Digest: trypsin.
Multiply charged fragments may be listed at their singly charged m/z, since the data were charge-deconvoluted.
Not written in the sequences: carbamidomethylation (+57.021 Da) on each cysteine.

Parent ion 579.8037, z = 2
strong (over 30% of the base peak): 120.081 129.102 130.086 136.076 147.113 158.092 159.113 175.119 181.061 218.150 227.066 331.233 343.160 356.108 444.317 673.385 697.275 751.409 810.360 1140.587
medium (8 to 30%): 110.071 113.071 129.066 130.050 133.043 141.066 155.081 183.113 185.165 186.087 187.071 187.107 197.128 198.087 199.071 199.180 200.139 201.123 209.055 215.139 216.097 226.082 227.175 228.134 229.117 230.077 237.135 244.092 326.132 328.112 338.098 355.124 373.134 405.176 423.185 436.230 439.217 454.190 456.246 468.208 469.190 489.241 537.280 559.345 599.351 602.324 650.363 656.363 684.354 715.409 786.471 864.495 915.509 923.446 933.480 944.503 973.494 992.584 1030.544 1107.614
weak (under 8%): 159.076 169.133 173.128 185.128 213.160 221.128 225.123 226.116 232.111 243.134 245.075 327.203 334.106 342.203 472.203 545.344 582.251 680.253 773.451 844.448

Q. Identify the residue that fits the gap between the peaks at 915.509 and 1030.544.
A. Peak-to-peak difference 115.035; matches aspartate (D), residue mass 115.027.

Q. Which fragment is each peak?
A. 147.113 -> y1 +K, 218.150 -> y2 +A, 331.233 -> y3 +L, 444.317 -> y4 +L, 559.345 -> y5 +D, 673.385 -> y6 +N, 786.471 -> y7 +L, 915.509 -> y8 +E, 1030.544 -> y9 +D, 244.092 -> b2 +QD, 373.134 -> b3 +E, 129.102 -> y1-H2O, 130.086 -> y1-NH3, 200.139 -> y2-H2O, 201.123 -> y2-NH3, 656.363 -> y6-NH3, 226.082 -> b2-H2O, 227.066 -> b2-NH3, 355.124 -> b3-H2O, 356.108 -> b3-NH3, 468.208 -> b4-H2O, 469.190 -> b4-NH3, 582.251 -> b5-H2O, 697.275 -> b6-H2O, 810.360 -> b7-H2O, 923.446 -> b8-H2O, 216.097 -> a2, 342.203 -> DLL internal, 343.160 -> LND internal, 456.246 -> LNDL internal, 472.203 -> DELN internal

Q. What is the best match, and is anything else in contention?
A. {"QDELNDLLAK": "99%"}